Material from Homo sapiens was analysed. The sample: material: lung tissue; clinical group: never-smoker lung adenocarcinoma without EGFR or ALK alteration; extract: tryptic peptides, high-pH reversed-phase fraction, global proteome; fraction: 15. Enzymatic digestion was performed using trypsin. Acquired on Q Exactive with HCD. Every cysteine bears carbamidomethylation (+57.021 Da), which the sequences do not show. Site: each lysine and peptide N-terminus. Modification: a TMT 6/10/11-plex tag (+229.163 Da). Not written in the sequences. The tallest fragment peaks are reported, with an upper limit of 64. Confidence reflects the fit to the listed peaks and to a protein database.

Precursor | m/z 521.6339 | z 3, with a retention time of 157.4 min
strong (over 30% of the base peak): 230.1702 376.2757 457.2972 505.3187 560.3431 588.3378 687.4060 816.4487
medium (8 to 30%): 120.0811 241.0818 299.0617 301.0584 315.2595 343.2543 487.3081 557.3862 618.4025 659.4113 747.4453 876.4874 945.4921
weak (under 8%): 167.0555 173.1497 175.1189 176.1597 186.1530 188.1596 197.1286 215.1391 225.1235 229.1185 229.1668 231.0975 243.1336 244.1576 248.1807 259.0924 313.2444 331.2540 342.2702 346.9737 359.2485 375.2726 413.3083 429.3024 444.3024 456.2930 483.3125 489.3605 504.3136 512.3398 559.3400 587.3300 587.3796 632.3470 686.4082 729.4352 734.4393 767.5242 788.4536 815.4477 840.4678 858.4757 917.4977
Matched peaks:
m/z 376.28: y1 +K
m/z 505.32: y2 +E
m/z 618.40: y3 +L
m/z 747.45: y4 +E
m/z 876.49: y5 +E
m/z 343.25: b1 +I
m/z 457.30: b2 +N
m/z 588.34: b3 +M
m/z 687.41: b4 +V
m/z 816.45: b5 +E
m/z 945.49: b6 +E
m/z 359.25: y1-17
m/z 487.31: y2-18
m/z 244.16: y2-18^2
m/z 729.44: y4-18
m/z 858.48: y5-18
m/z 315.26: a1
m/z 429.30: a2
m/z 560.34: a3
m/z 659.41: a4
m/z 788.45: a5
m/z 917.50: a6
m/z 215.14: int EL-28
m/z 225.12: int EL-18
m/z 229.12: int VE
m/z 231.10: int EE-28
m/z 241.08: int EE-18
m/z 243.13: int EL
m/z 259.09: int EE
m/z 230.17: whole tag
Proposed peptides: {"INMVEELEK": "almost certain, 99%"}
Calculated mass: 1561.8791 Da
Mass error: +0.5 ppm
Explained intensity: 85%
Backbone bonds with an ion: 8 of 8
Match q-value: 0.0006
Organism: Homo sapiens
Observed mass: 1561.880 Da
Residues whose order the peaks leave open: none